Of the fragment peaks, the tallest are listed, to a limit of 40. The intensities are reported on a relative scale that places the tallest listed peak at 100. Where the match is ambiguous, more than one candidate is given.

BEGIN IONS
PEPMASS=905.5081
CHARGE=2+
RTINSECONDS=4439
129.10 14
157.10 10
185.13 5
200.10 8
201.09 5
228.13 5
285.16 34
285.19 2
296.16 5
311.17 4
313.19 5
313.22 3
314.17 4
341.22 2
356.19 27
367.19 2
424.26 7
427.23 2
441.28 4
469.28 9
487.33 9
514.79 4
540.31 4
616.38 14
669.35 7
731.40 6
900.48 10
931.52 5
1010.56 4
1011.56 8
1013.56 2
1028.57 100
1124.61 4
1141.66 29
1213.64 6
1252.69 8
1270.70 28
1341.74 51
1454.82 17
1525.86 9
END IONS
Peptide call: not identified
Measured neutral mass: 1809.002 Da

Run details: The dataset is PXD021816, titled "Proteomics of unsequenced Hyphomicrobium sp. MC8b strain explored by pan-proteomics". The specimen is from Hyphomicrobium sp. MC8b. Sample details: strain: MC8b; material: cells; medium: mineral minimal medium; time: exponential phase; genome: PRJEB40967. Proteins were subjected to digestion with trypsin. Note that the instrument was Q Exactive HF.